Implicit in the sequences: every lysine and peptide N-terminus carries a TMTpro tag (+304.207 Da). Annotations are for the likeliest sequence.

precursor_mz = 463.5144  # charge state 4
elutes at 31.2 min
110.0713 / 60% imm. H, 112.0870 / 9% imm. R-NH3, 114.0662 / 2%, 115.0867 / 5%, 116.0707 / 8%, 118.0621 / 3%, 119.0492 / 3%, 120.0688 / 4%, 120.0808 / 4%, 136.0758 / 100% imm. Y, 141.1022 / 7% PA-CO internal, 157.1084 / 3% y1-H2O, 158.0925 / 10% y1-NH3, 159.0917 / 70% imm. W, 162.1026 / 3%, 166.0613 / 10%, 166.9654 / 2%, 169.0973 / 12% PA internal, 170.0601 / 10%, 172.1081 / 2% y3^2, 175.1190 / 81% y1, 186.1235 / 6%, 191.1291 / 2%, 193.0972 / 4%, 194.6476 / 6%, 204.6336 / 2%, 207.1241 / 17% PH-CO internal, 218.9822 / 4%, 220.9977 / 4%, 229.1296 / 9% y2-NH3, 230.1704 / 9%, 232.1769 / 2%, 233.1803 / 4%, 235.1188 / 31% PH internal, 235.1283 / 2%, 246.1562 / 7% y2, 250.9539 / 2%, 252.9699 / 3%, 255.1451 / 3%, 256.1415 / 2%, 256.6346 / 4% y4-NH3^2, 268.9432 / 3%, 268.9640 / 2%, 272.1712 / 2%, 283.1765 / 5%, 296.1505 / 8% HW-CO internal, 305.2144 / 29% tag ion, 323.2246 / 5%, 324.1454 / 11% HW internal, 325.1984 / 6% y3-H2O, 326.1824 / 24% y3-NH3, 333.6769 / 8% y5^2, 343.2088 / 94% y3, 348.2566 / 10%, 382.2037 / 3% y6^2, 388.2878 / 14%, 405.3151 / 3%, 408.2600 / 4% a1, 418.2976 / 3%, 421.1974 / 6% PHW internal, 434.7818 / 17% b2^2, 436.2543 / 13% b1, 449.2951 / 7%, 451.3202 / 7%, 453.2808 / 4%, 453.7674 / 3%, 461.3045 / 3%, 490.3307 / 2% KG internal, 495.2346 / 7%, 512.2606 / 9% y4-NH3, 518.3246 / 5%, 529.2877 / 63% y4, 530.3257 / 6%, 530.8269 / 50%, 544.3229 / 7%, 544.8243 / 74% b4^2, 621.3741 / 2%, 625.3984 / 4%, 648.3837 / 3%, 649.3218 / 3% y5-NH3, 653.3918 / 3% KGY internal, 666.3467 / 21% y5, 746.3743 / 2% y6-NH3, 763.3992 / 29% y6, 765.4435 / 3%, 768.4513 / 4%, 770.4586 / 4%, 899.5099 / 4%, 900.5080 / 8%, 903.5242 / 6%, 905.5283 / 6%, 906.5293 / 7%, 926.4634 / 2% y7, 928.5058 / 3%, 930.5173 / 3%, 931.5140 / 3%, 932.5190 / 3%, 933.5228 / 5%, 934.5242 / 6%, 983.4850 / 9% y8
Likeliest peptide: MKGYPHWPAR, very high
Modifications: only the fixed ones
Chemical formula: C74[13C]14H133N19[15N]4O18S
Precursor error: +0.8 ppm
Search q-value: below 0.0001
Stretches of unproven order: none

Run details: This sample is of Homo sapiens origin. Conditions of this sample: strain: LNCaP; material: nuclear lysate. enzyme=trypsin. Peptides were fragmented with HCD and the spectra were recorded on Orbitrap Exploris 480.